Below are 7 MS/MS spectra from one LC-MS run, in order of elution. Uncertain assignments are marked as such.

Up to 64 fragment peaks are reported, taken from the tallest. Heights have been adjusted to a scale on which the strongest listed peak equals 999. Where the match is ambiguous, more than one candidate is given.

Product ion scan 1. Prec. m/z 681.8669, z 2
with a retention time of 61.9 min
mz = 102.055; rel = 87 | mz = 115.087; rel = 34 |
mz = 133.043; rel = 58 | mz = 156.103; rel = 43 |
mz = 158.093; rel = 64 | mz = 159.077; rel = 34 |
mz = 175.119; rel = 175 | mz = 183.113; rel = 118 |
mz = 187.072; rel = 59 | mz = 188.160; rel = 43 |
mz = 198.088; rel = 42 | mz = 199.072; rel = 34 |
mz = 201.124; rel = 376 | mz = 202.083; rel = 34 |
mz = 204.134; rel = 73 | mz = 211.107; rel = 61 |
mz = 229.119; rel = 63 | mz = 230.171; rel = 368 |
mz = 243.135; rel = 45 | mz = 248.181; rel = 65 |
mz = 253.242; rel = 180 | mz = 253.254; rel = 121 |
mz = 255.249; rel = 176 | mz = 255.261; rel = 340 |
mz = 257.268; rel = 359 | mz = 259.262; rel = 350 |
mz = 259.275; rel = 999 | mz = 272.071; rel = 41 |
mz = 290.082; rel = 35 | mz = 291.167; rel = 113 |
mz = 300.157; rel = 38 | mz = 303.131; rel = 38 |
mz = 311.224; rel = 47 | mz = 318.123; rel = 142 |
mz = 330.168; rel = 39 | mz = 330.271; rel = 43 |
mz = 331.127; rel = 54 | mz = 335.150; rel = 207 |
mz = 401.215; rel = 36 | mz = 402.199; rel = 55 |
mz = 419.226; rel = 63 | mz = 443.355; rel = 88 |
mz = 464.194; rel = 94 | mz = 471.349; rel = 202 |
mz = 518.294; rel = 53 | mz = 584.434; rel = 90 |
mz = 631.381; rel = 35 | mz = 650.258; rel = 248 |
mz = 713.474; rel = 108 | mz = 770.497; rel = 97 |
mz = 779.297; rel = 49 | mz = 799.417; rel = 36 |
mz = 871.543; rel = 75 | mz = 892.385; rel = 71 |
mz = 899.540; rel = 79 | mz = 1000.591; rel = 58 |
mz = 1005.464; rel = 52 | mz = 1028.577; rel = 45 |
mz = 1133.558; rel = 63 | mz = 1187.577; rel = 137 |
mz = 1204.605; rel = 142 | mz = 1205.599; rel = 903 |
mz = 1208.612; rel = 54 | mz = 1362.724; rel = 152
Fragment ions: 102.055 = immonium E; 133.043 = immonium C(cam); 158.093 = y1-NH3; 175.119 = y1; 230.171 = tag ion; 300.157 = internal LEG; 318.123 = y2-NH3; 330.271 = a1; 335.150 = y2; 443.355 = a2; 464.194 = y3; 471.349 = b2; 584.434 = b3; 650.258 = y5; 713.474 = b4; 770.497 = b5; 779.297 = y6; 871.543 = a6; 892.385 = y7; 899.540 = b6; 1000.591 = a7; 1005.464 = y8; 1028.577 = b7; 1362.724 = parent
Candidate sequences:
1) K[TMT6plex]LLEGEEC[Carbamidomethyl]R (prob. 0.60)
2) [TMT6plex]-KLLEGEEC[Carbamidomethyl]R (prob. 0.35)

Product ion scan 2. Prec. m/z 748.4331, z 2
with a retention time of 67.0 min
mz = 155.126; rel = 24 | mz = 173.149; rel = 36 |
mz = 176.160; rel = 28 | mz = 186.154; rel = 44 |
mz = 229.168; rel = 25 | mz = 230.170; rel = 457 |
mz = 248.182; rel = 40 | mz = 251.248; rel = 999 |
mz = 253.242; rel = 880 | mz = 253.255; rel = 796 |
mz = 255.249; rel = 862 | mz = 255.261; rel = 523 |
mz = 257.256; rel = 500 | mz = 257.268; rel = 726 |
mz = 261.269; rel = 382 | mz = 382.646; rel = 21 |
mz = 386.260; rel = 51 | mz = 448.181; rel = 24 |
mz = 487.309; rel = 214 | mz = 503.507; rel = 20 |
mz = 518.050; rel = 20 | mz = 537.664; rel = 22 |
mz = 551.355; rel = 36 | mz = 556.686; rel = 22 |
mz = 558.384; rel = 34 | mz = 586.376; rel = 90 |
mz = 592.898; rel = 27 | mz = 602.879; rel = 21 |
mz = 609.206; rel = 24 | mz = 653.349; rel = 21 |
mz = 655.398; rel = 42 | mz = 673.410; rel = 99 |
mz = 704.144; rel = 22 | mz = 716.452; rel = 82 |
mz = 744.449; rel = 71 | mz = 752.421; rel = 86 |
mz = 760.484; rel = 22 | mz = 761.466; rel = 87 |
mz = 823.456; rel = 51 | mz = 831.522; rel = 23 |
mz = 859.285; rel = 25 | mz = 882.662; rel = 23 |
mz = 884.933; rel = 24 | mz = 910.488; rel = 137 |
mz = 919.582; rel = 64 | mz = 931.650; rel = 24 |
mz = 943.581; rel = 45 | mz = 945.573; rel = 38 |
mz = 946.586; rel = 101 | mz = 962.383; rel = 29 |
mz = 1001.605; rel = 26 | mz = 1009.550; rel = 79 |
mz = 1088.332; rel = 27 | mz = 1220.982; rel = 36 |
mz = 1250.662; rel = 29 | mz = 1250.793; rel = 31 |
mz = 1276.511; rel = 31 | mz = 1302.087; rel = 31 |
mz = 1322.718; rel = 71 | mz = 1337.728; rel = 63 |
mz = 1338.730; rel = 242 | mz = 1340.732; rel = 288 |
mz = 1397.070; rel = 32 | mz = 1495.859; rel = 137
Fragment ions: 230.170 = tag ion; 487.309 = b2; 551.355 = b6²⁺; 558.384 = a3; 586.376 = b3; 655.398 = b4-H2O; 673.410 = b4; 716.452 = a5; 744.449 = b5; 752.421 = y5; 823.456 = y6; 910.488 = y7; 1009.550 = y8; 1495.859 = parent
Candidate sequences:
1) EK[TMT6plex]VSAK[TMT6plex]MSSA (prob. 0.75)

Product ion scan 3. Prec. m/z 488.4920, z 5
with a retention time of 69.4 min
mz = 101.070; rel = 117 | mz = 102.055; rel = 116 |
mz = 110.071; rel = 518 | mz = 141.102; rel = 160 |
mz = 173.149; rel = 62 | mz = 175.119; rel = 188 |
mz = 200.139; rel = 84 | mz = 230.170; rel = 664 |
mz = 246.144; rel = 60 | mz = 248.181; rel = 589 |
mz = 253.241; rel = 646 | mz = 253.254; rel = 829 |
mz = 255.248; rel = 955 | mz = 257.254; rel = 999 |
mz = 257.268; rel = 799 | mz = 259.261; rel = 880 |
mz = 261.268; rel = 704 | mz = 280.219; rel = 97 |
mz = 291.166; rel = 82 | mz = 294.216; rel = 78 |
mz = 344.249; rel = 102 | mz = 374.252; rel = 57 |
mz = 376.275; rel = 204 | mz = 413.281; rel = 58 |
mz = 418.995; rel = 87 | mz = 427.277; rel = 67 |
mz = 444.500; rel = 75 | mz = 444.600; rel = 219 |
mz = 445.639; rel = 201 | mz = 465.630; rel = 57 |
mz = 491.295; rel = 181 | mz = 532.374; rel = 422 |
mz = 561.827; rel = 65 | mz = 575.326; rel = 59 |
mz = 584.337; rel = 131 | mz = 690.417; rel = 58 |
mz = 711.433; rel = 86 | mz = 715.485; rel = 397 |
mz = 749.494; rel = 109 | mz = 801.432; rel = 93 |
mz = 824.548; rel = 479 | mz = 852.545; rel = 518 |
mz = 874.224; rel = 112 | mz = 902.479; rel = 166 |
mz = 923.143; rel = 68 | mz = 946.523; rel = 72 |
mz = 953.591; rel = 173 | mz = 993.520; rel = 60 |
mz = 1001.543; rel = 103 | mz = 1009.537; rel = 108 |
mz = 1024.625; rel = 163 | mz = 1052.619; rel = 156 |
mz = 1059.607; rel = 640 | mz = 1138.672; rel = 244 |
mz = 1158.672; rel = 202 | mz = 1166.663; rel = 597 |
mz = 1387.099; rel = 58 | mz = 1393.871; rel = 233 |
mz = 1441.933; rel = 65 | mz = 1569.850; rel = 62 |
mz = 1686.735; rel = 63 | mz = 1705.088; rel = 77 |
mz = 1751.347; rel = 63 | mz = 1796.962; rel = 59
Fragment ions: 101.070 = immonium Q; 102.055 = immonium E; 110.071 = immonium H; 175.119 = y1; 230.170 = tag ion; 294.216 = b1²⁺; 491.295 = b4²⁺; 532.374 = y2; 575.326 = b6-NH3²⁺; 715.485 = b2; 801.432 = y5-NH3; 824.548 = a3; 852.545 = b3; 946.523 = y6; 1024.625 = a5; 1052.619 = b5; 1059.607 = y7; 1138.672 = a6; 1158.672 = y8; 1166.663 = b6
Candidate sequences:
1) [TMT6plex]-K[TMT6plex]QHEANIVLQNGDK[TMT6plex]R selected as M+1 (prob. 0.65)
2) [TMT6plex]-K[TMT6plex]QHEAN[Deamidated]IVLQNGDK[TMT6plex]R (prob. 0.20)

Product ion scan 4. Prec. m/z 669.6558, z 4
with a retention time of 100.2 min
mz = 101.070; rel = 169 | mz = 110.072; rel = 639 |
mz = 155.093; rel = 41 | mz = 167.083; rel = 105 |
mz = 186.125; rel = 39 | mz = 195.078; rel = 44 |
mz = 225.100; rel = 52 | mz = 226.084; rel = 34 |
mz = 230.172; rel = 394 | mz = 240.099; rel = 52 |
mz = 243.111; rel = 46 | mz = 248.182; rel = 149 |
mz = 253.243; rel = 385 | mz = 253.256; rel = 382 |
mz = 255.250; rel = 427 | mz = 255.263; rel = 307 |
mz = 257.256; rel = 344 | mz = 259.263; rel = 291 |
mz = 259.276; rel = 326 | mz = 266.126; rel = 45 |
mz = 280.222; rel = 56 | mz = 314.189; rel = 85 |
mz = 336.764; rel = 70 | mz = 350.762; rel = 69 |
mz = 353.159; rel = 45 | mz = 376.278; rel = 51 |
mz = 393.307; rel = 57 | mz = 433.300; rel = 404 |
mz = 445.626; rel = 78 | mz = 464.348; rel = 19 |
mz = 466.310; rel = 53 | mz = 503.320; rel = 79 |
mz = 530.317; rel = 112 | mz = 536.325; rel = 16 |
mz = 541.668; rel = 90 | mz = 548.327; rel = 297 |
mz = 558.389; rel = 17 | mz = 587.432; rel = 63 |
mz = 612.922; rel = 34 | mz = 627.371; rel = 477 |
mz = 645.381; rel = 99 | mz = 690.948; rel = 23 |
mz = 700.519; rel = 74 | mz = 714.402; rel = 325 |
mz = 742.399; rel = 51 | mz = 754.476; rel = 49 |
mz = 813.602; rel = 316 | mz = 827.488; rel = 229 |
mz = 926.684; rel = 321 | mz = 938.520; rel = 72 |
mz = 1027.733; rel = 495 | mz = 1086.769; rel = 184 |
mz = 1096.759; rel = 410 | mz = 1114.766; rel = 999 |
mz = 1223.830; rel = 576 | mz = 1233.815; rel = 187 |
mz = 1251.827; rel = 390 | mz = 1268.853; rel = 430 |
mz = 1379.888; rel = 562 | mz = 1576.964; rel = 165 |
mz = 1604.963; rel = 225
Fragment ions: 101.070 = immonium Q; 110.072 = immonium H; 167.083 = internal PN[Ammonia-loss]-CO; 195.078 = internal PN[Ammonia-loss]; 225.100 = internal SH; 230.172 = tag ion; 243.111 = internal QN; 266.126 = internal HQ; 314.189 = y4²⁺; 350.762 = b2²⁺; 353.159 = internal SHQ; 376.278 = y1; 433.300 = y2; 503.320 = b9³⁺; 530.317 = y3; 587.432 = b1; 627.371 = y4; 700.519 = b2; 714.402 = y5; 754.476 = b9²⁺; 813.602 = b3; 827.488 = y6; 926.684 = b4; 938.520 = y7-NH3; 1027.733 = b5; 1086.769 = a6; 1096.759 = b6-H2O; 1114.766 = b6; 1223.830 = a7; 1233.815 = b7-H2O; 1251.827 = b7; 1379.888 = b8; 1604.963 = b10-NH3
Candidate sequences:
1) [TMT6plex]-K[TMT6plex]LILTSHQQNVQLSPN[Ammonia-loss]GK[TMT6plex] (prob. 0.75)

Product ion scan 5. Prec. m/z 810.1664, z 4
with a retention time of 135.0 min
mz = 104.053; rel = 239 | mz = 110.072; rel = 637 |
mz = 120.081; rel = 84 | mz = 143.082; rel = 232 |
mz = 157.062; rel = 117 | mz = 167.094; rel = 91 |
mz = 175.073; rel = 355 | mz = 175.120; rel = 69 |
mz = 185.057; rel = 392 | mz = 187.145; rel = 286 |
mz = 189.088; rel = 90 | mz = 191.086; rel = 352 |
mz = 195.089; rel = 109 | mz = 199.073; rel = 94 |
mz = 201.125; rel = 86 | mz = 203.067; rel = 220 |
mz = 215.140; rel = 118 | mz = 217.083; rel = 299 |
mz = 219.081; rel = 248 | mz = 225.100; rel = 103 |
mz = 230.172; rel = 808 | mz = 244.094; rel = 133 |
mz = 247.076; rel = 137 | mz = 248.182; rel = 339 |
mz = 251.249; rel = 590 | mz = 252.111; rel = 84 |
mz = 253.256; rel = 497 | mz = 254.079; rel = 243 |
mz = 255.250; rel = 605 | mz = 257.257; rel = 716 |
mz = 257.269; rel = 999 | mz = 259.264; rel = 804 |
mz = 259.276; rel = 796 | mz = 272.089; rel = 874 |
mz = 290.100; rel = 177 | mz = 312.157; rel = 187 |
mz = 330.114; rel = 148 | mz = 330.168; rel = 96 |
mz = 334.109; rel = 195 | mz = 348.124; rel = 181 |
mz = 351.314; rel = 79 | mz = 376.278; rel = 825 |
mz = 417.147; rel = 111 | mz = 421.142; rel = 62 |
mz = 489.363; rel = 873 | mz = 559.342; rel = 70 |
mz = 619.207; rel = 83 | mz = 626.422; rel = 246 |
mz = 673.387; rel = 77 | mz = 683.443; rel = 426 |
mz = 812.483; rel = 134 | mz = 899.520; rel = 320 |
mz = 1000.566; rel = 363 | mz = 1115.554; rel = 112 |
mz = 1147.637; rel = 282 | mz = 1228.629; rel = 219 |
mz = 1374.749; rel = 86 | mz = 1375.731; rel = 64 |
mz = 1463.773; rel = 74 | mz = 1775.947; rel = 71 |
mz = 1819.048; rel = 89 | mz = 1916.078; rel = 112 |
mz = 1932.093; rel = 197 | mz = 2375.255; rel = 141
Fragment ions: 104.053 = immonium M; 110.072 = immonium H; 120.081 = immonium F; 175.073 = a2; 185.057 = b2-H2O; 203.067 = b2; 230.172 = tag ion; 272.089 = b3-H2O; 290.100 = b3; 312.157 = internal DTI-H2O; 330.114 = internal MDT-H2O; 330.168 = internal DTI; 334.109 = internal SMD; 348.124 = internal MDT; 376.278 = y1; 421.142 = b4; 489.363 = y2; 559.342 = internal NSK[TMT6plex]; 619.207 = b6-H2O; 626.422 = y3; 673.387 = internal NSK[TMT6plex]N; 683.443 = y4; 812.483 = y5; 899.520 = y6; 1000.566 = y7; 1147.637 = y8; 1819.048 = y12; 1916.078 = y13-NH3; 2375.255 = y17
Candidate sequences:
1) DSSMDTILSMSHNSK[TMT6plex]NLFTSEGHLK[TMT6plex] (prob. 0.99)
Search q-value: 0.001
Residues the ladder does not order: D1-S2, D5-L8, S9-N13, S14-L17

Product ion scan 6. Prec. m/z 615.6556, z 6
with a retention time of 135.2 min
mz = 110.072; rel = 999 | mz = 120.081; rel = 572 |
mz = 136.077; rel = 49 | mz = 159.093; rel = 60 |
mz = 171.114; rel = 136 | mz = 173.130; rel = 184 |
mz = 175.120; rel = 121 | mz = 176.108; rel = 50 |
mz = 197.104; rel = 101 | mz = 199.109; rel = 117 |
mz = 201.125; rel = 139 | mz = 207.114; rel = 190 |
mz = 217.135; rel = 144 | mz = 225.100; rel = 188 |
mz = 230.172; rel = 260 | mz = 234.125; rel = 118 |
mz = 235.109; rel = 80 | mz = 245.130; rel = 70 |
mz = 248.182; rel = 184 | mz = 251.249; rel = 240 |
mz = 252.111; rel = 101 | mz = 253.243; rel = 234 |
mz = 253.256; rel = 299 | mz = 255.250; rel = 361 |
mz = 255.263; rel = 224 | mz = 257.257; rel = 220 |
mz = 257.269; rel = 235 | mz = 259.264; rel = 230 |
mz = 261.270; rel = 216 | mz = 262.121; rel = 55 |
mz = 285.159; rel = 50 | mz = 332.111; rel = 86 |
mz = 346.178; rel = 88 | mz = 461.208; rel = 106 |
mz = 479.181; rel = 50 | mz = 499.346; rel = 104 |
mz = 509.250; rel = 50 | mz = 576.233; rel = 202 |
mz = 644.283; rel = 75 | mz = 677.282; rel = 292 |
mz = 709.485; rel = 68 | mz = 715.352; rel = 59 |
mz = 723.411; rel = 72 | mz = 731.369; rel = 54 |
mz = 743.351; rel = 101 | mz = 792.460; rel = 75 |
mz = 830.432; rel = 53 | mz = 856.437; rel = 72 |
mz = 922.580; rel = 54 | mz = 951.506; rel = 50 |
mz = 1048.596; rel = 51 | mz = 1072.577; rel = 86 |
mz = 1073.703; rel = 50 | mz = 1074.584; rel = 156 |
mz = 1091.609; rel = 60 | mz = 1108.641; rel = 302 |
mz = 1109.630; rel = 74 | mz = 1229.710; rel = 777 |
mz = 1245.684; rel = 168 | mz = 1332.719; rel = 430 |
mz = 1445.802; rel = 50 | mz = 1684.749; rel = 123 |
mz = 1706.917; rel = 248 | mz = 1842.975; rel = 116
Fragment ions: 110.072 = immonium H; 120.081 = immonium F; 136.077 = immonium Y; 171.114 = a2; 175.120 = y1; 199.109 = b2; 230.172 = tag ion; 285.159 = internal QGV; 332.111 = internal TDD; 346.178 = b3; 461.208 = internal PFTD; 479.181 = internal FTDD; 576.233 = internal PFTDD; 677.282 = b6; 723.411 = y11²⁺; 792.460 = y5-NH3; 922.580 = y6; 1091.609 = y8-NH3; 1108.641 = y8; 1245.684 = y9; 1332.719 = y10; 1445.802 = y11; 1706.917 = y13
Candidate sequences:
1) TPFTDDITVSFSHQGVLHNFISHGEIGYK[TMT6plex]GR (prob. 0.90)
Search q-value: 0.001
Residues the ladder does not order: T1-P2, T4-D6, I7-H18, N19-F20, G24-E25, I26-G30

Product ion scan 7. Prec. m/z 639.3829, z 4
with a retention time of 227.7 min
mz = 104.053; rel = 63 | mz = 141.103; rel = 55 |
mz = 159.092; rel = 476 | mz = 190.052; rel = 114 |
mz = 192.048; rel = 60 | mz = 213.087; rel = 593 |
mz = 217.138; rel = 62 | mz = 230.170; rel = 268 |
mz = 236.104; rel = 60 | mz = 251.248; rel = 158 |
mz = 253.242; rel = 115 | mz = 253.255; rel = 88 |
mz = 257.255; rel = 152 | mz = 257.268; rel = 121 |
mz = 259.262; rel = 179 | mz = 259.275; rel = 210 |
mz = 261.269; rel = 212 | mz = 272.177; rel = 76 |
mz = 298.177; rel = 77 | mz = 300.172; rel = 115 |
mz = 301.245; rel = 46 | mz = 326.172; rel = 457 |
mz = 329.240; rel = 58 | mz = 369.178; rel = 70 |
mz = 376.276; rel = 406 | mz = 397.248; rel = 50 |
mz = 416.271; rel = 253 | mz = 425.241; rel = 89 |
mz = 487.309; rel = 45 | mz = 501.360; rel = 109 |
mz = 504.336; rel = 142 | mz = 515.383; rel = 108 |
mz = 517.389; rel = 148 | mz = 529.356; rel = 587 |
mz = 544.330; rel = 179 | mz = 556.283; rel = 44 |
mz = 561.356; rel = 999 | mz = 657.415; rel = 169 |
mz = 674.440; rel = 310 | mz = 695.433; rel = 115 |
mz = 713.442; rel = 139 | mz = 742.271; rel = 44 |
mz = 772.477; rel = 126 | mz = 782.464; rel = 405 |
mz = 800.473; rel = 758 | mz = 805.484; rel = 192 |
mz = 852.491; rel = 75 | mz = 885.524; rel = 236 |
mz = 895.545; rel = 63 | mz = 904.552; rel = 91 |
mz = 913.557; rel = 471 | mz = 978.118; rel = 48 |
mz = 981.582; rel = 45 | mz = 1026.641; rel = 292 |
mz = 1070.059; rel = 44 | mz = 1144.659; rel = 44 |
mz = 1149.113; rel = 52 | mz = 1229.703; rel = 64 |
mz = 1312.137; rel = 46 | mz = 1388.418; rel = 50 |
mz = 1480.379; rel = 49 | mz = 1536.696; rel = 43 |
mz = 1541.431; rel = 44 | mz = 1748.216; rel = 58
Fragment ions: 159.092 = immonium W; 213.087 = internal PD; 230.170 = tag ion; 272.177 = internal IW-CO; 298.177 = internal SLP; 300.172 = internal IW; 301.245 = a1; 326.172 = internal IPD; 329.240 = b1; 376.276 = y1; 416.271 = b2; 425.241 = internal PDIV; 487.309 = y2-NH3; 501.360 = a3; 504.336 = y2; 529.356 = b3; 544.330 = y3-NH3; 561.356 = y3; 657.415 = y4-NH3; 674.440 = y4; 695.433 = b5-H2O; 713.442 = b5; 772.477 = a6; 782.464 = b6-H2O; 800.473 = b6
Candidate sequences:
1) [TMT6plex]-VSLPSSEIWIPDIVLLGQK[TMT6plex] selected as M+2 (prob. 0.70)
2) [TMT6plex]-VSLPSSIEWIPDIVLLGQK[TMT6plex] selected as M+2 (prob. 0.20)

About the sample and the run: Sample species: Mytilus galloprovincialis. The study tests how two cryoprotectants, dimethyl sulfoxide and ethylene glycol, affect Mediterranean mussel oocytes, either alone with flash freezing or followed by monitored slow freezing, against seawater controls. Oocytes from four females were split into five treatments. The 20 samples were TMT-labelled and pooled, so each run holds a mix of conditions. Conditions of this sample: material: oocytes; multiplexed conditions: seawater control, DMSO 1.5 M, ethylene glycol 1.5 M, each cryoprotectant with flash freezing or monitored slow freezing; fraction: 8. The proteins had been digested by trypsin. The peptides were measured on LTQ Orbitrap Elite.